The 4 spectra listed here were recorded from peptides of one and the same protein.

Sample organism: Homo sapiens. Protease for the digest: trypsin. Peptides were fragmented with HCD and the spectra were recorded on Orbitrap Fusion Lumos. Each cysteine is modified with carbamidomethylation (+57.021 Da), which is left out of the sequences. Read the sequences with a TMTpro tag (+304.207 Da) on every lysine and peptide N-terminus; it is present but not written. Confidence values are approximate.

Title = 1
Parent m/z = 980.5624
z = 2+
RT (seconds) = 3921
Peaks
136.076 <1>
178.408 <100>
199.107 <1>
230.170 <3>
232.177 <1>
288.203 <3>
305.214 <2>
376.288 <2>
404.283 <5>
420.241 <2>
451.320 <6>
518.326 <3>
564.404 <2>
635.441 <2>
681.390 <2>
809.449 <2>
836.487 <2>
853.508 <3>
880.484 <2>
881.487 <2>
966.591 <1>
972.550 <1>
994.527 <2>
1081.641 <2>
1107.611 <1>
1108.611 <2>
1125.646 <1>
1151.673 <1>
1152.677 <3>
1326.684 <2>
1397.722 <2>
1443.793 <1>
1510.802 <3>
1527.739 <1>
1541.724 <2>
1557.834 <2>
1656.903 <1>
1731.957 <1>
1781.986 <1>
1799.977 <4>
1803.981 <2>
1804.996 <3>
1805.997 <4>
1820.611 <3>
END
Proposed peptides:
  VNYQANIW[Dioxidation]ALK (0.90)
Peak assignments:
mz,ion
451.320,y(1)
564.404,y(2)
635.441,y(3)
853.508,y(4)
966.591,y(5)
1151.673,y(7)
404.283,b(1)
518.326,b(2)
681.390,b(3)
809.449,b(4)
880.484,b(5)
994.527,b(6)
1107.611,b(7)
836.487,y(4)-NH3
376.288,a(1)
136.076,imm Y
305.214,whole tag
1108.611,b(7) M+1

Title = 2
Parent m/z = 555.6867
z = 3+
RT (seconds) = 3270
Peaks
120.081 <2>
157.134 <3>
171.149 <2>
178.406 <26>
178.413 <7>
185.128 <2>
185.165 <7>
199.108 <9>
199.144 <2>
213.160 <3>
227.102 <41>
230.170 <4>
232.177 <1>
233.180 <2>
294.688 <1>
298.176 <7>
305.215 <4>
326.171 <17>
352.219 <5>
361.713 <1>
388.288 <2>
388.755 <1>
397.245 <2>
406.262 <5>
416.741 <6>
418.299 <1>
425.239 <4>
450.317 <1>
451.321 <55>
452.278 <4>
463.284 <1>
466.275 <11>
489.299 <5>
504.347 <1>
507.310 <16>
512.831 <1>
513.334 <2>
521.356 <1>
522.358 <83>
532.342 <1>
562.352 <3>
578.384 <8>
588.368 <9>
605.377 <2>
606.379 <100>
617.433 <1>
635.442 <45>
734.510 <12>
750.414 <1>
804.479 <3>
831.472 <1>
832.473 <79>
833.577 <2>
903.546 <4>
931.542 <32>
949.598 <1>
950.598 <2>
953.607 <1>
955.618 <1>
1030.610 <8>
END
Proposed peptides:
  TTVPEVVLAK (0.99)
Peak assignments:
mz,ion
451.321,y(1)
522.358,y(2)
635.442,y(3)
734.510,y(4)
833.577,y(5)
406.262,b(1)
507.310,b(2)
606.379,b(3)
832.473,b(5)
931.542,b(6)
1030.610,b(7)
504.347,y(2)-H2O
617.433,y(3)-H2O
489.299,b(2)-H2O
588.368,b(3)-H2O
578.384,a(3)
804.479,a(5)
903.546,a(6)
157.134,int. LA-CO
171.149,int. VV-CO
185.128,int. LA
185.165,int. VL-CO
199.108,int. PE-CO
199.144,int. VV
213.160,int. VL
227.102,int. PE
298.176,int. TVP
326.171,int. VPE
425.239,int. VPEV
305.215,whole tag

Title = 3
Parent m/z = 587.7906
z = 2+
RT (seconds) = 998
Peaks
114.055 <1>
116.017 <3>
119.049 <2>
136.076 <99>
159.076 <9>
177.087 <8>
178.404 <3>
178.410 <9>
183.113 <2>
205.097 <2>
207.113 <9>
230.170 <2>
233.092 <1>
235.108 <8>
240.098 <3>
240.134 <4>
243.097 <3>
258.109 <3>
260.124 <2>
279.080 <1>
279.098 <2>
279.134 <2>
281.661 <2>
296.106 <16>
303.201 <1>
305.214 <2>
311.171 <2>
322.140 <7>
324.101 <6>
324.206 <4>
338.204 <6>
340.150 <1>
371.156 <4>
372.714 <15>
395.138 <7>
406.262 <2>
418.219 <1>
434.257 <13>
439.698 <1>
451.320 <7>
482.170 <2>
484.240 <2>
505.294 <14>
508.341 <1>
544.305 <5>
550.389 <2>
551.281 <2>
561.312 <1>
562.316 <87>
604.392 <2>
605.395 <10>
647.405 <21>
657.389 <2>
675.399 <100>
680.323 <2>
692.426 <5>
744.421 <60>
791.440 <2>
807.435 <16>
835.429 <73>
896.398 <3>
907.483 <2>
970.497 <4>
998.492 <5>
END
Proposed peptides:
  EAGICYAS (0.99)
Peak assignments:
mz,ion
177.087,y(2)
340.150,y(3)
434.257,b(1)
505.294,b(2)
562.316,b(3)
675.399,b(4)
835.429,b(5)
998.492,b(6)
159.076,y(2)-H2O
322.140,y(3)-H2O
482.170,y(4)-H2O
544.305,b(3)-H2O
657.389,b(4)-H2O
406.262,a(1)
647.405,a(4)
807.435,a(5)
970.497,a(6)
207.113,int. YA-CO
235.108,int. YA
296.106,int. CY-CO
324.101,int. CY
395.138,int. CYA
136.076,imm Y
305.214,whole tag

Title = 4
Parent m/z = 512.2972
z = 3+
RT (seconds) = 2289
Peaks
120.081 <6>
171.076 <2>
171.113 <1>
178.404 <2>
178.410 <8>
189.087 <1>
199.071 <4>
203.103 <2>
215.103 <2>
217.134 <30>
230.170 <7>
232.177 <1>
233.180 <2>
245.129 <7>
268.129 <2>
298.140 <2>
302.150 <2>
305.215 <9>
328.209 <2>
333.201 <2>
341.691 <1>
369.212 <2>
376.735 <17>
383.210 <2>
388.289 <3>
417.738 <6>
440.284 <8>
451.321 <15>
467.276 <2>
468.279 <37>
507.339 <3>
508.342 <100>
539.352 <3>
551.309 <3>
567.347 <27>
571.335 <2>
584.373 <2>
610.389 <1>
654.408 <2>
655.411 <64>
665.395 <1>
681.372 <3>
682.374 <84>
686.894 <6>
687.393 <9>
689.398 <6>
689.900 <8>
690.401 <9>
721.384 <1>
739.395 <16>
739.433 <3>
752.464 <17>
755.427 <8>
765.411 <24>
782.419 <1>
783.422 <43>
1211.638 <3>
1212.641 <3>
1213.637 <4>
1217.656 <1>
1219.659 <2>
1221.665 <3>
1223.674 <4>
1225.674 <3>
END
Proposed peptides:
  YVDTPFGK (0.99)
Peak assignments:
mz,ion
451.321,y(1)
508.342,y(2)
655.411,y(3)
328.209,y(3)++
752.464,y(4)
376.735,y(4)++
468.279,b(1)
567.347,b(2)
682.374,b(3)
783.422,b(4)
765.411,b(4)-H2O
440.284,a(1)
539.352,a(2)
755.427,a(4)
215.103,int. VD
217.134,int. PF-CO
245.129,int. PF
302.150,int. PFG
120.081,imm F
305.215,whole tag

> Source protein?
S-methyl-5'-thioadenosine phosphorylase (MTAP, Q13126).

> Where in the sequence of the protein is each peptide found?
YVDTPFGK (33-40), VNYQANIWALK (72-82), TTVPEVVLAK (197-206), EAGICYAS (207-214).

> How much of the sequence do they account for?
The peptides include 37 of the 283 residues of the protein (13%).